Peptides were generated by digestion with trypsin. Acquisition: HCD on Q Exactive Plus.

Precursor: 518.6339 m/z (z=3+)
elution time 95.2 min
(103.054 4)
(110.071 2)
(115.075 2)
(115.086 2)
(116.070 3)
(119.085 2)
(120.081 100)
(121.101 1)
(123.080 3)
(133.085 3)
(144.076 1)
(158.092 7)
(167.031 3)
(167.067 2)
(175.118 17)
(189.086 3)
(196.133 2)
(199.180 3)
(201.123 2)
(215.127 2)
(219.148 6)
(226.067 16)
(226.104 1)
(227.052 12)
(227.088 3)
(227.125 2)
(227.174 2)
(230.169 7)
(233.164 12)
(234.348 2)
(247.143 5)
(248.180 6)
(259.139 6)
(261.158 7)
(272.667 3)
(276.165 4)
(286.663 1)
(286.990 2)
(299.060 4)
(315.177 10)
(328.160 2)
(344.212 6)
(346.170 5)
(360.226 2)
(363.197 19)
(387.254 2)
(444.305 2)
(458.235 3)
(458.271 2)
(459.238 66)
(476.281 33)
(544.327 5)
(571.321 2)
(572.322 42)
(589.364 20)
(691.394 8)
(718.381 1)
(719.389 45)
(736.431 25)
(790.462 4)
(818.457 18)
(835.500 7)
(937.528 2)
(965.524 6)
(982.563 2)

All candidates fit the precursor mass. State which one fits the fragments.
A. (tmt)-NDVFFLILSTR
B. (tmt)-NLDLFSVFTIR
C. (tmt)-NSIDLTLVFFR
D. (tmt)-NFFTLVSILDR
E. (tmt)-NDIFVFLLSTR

E - (tmt)-NDIFVFLLSTR.

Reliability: high
Labelled peaks: [(175.118, "y1"), (276.165, "y2"), (363.197, "y3"), (476.281, "y4"), (589.364, "y5"), (736.431, "y6"), (835.500, "y7"), (982.563, "y8"), (344.212, "b1"), (459.238, "b2"), (572.322, "b3"), (719.389, "b4"), (818.457, "b5"), (965.524, "b6"), (158.092, "y1-17"), (259.139, "y2-17"), (346.170, "y3-17"), (458.271, "y4-18"), (544.327, "a3"), (691.394, "a4"), (790.462, "a5"), (937.528, "a6"), (189.086, "int(ST)"), (199.180, "int(LL-28)"), (201.123, "int(LS)"), (219.148, "int(FV-28)"), (227.174, "int(LL)"), (233.164, "int(IF-28)"), (247.143, "int(FV)"), (261.158, "int(IF)"), (360.226, "int(IFV)"), (120.081, "imm(F)"), (230.169, "whole tag")]